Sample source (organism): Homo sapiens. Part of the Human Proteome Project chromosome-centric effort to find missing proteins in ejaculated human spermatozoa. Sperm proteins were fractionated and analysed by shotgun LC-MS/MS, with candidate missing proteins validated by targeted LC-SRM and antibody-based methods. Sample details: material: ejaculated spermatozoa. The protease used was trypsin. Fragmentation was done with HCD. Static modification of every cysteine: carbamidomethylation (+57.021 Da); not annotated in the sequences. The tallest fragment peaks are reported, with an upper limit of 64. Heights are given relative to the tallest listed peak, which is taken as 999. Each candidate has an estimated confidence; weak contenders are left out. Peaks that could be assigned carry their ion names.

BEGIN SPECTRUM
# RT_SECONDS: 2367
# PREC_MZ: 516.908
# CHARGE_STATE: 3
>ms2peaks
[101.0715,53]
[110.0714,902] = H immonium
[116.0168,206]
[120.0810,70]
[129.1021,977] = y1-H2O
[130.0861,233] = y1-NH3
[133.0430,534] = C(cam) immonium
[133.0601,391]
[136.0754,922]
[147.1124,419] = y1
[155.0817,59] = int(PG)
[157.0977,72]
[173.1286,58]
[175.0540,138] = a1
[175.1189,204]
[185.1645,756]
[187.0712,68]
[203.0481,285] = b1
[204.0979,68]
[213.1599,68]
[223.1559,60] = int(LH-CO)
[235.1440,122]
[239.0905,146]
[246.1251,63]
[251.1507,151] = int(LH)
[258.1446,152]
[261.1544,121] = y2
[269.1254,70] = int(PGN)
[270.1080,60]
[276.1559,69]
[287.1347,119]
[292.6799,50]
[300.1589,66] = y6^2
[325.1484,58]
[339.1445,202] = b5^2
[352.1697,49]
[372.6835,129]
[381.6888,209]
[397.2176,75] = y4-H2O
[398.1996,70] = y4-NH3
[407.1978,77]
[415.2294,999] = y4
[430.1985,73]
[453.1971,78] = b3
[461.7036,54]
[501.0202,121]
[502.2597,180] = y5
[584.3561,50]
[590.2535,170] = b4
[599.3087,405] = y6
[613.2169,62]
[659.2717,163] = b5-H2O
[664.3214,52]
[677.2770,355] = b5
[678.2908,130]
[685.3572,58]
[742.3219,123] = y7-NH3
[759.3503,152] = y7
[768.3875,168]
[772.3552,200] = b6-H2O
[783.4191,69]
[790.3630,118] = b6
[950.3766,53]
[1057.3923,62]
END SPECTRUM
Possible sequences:
#1 [Acetyl]-CLHHSICPSPGNK (confidence 99%)
PTMs: acetylation on the N-terminus
Elemental formula: C64H101N21O20S2
Backbone bonds with an ion: 10 of 12
From protein: A-kinase anchor protein 4 (AKAP4, Q5JQC9)
Precursor neutral mass: 1547.702 Da
Order taken from the database: L2-H3, P10-G11